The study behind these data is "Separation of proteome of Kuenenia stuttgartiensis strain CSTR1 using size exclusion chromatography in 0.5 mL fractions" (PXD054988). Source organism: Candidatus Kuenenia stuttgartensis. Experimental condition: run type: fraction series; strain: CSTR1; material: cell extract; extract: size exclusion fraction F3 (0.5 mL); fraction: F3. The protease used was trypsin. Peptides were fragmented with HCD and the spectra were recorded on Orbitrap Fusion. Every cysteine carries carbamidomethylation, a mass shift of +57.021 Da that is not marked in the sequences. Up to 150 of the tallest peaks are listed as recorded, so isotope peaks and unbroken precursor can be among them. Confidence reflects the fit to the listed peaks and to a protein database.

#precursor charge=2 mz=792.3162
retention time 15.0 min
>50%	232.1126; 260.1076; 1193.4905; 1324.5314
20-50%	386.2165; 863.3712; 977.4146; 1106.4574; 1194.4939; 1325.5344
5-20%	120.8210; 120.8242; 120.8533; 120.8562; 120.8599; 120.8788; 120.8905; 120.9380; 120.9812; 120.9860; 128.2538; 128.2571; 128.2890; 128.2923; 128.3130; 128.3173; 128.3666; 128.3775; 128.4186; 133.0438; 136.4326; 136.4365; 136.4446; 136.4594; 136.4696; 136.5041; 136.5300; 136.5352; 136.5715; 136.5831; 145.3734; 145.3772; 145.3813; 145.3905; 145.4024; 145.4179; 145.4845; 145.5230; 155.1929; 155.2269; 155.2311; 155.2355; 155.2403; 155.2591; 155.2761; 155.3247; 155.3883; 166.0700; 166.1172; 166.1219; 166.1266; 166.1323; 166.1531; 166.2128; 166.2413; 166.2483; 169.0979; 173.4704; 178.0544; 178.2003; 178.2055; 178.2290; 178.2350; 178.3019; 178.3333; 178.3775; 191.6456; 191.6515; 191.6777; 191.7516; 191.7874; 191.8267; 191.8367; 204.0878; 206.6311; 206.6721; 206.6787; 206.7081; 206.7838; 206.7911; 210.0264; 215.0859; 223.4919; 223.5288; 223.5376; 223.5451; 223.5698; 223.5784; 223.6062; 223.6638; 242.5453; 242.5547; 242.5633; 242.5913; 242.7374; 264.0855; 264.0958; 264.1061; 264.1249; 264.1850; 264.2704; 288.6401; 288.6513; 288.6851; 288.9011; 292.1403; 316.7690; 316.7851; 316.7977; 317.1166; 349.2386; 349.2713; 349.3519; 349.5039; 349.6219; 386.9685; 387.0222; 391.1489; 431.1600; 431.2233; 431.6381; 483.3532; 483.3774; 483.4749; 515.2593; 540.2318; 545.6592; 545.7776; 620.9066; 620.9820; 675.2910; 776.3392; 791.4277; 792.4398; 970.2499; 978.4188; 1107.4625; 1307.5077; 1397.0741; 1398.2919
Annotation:
386.2165,y_3 +PNR
515.2593,y_4 +E
675.2910,y_5 +C
776.3392,y_6 +T
863.3712,y_7 +S
977.4146,y_8 +N
1106.4574,y_9 +E
1193.4905,y_10 +S
1324.5314,y_11 +M
260.1076,b_2 +CV
391.1489,b_3 +M
1307.5077,y_11-NH3
133.0438,a_1
232.1126,a_2
978.4188,y_8 iso1
1107.4625,y_9 iso1
1194.4939,y_10 iso1
1325.5344,y_11 iso1
Putative peptide: CVMSENSTCEPNR
Certainty: very high, 99%
Lower-ranked matches: none close
PTMs: only the fixed ones | Elemental formula: C59H98N20O25S3 | Error: +0.3 ppm | Matched intensity: 37% | Taxon: Kuenenia stuttgartiensis | Neutral mass: 1582.618 Da | Peptide ends: one end was not made by the enzyme | Stretches of unproven order: C1-V2, P11-R13